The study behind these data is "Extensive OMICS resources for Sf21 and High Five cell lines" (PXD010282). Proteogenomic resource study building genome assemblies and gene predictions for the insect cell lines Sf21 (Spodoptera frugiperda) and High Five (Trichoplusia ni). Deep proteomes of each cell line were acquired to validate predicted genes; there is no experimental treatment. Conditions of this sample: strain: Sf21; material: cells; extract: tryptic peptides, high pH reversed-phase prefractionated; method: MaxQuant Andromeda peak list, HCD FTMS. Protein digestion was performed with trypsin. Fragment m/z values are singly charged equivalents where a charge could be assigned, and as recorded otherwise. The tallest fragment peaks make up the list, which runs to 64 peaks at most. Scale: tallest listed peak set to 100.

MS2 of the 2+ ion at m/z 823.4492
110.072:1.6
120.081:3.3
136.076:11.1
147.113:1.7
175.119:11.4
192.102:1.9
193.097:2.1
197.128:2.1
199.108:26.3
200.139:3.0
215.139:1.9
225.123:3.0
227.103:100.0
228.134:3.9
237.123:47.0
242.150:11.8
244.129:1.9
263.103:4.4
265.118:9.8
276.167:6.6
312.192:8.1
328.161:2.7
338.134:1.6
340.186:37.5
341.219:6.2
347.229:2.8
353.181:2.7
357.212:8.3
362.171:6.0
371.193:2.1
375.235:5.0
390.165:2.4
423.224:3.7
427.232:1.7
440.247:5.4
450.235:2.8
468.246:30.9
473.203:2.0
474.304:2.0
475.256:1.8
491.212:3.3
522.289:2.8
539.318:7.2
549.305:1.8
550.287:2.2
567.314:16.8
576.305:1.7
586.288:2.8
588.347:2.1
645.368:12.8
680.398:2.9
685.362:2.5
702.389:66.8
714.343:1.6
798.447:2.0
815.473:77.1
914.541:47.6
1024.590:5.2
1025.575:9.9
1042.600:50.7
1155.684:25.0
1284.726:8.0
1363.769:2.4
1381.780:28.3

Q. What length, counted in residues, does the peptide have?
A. Residues: 15.

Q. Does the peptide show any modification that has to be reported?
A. Modifications to report: none.

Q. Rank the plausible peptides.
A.
- TYPEIQVIGGNVVTR (99%)

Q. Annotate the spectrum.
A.
mz,ion
136.076,imm Y
175.119,y1
199.108,internal PE-CO
200.139,internal QV-CO
227.103,internal PE
228.134,internal QV
237.123,a2
242.150,internal IQ
265.118,b2
276.167,y2
328.161,internal GGNV
340.186,internal PEI
341.219,internal IQV
353.181,internal EIQ-H2O
362.171,b3
371.193,internal EIQ
375.235,y3
390.165,internal YPE
468.246,internal PEIQ
473.203,b4-H2O
474.304,y4
491.212,b4
567.314,internal PEIQV
586.288,b5-H2O
588.347,y5
645.368,y6
680.398,internal PEIQVI
685.362,y7-NH3
702.389,y7
714.343,b6-H2O
798.447,y8-NH3
815.473,y8
914.541,y9
1024.590,y10-H2O
1025.575,y10-NH3
1042.600,y10
1155.684,y11
1284.726,y12
1363.769,y13-H2O
1381.780,y13

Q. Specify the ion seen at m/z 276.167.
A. m/z 276.167 is due to y2, that is, the last 2 residues (TR), charge 1+.

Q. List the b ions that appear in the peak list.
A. b2, b3 and b4.